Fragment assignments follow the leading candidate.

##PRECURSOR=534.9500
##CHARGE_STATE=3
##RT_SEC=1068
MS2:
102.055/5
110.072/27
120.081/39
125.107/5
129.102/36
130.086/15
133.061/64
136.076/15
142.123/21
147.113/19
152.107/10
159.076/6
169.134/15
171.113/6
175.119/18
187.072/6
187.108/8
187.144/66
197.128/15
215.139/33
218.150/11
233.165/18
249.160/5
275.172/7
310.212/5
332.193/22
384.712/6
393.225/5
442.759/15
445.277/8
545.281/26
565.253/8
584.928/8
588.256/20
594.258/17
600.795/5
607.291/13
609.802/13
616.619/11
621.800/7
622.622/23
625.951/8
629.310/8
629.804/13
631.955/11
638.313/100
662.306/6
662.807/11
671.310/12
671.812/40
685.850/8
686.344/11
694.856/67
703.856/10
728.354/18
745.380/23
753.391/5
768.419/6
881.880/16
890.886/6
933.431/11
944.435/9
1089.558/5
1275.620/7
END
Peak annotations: 147.113: y1 +K, 218.150: y2 +A, 275.172: y3 +G, 332.193: y4 +G, 445.277: y5 +L, 1089.558: y10, 545.281: y10 2+, 609.802: y11 2+ +E, 1275.620: y12 +G, 638.313: y12 2+, 694.856: y13 2+ +I, 745.380: y14 2+ +T, 215.139: b2 +LT, 129.102: y1-H2O, 130.086: y1-NH3, 600.795: y11-H2O 2+, 629.310: y12-H2O 2+, 629.804: y12-NH3 2+, 685.850: y13-H2O 2+, 686.344: y13-NH3 2+, 197.128: b2-H2O, 310.212: b3-H2O, 187.144: a2, 159.076: int GE-CO, 171.113: int IG, 187.072: int GE, 102.055: E immonium, 110.072: H immonium
Sequence: LTIGEGQQH(cam)HLGGAK
ID confidence: 0.40
Other candidates: LTIGEGQQHH(cam)LGGAK, probability 0.35
Observed mass: 1601.828 Da

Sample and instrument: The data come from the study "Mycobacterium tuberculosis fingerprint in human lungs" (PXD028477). Species listed for the study: Homo sapiens and Mycobacterium tuberculosis H37Rv. Sample details: material: exhaled breath condensate; extract: total protein, trypsin digest. Peptides were generated by digestion with trypsin. MS used: Q Exactive HF-X.